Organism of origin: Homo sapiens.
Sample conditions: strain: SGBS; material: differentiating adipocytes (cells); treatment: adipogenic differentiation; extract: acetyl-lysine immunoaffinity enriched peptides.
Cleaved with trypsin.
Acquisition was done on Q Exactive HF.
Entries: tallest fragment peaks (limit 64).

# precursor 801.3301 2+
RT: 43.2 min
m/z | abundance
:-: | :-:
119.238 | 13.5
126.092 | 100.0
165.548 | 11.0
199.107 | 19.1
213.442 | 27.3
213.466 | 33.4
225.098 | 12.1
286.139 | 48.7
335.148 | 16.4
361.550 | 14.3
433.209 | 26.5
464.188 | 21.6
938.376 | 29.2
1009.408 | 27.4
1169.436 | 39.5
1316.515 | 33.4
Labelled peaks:
126.092,immonium K(ac)-NH3
286.139,b2+
335.148,y2+
433.209,b3+
464.188,y3+
938.376,y7+
1009.408,y8+
1169.436,y9+
1316.515,y10+
Ranking: {"DK[+42.0106]FC[+57.0215]ANTC[+57.0215]VEC[+57.0215]R": "high, 99%"}
Monoisotopic mass: 1600.6432 Da
Precursor error: +1.5 ppm
Cleavages seen: 6 of 11
Protein match: Four and a half LIM domains protein 1 (FHL1, Q13642)
Organism: Homo sapiens
Neutral mass: 1600.646 Da
Stretches of unproven order: D1-K2, N6-V9, C11-R12